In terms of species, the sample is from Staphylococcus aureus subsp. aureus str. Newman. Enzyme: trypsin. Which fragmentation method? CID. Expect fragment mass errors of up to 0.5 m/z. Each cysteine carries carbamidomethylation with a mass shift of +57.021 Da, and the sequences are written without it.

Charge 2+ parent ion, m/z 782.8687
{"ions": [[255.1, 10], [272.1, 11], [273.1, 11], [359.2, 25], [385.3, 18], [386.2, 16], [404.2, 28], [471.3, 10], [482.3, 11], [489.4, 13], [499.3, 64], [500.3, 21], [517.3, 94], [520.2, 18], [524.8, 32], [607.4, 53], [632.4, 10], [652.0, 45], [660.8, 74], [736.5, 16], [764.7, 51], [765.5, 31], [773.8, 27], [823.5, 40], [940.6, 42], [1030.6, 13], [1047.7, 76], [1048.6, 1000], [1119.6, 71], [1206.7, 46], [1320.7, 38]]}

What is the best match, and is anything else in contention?
MINSAPQSESYATR[Label:13C(6)15N(4)], very high

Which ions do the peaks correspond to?
1048.6 y_9+, 517.3 b_5+, 660.8 y_12++, 1119.6 y_10+, 499.3 b_5-H2O+, 607.4 y_5+, 1206.7 y_11+, 652.0 y_12-H2O++, 940.6 b_9-H2O+, 823.5 y_7+, 1320.7 y_12+, 524.8 y_9++, 359.2 b_3+, 736.5 y_6+, 1030.6 y_9-H2O+

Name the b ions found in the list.
b3 and b5.

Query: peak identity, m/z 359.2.
The m/z 359.2 peak is b_3+, meaning the first 3 residues (MIN), charge 1+.

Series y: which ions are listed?
y5, y6, y7, y9, y10, y11 and y12.

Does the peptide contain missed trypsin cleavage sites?
Count: 0.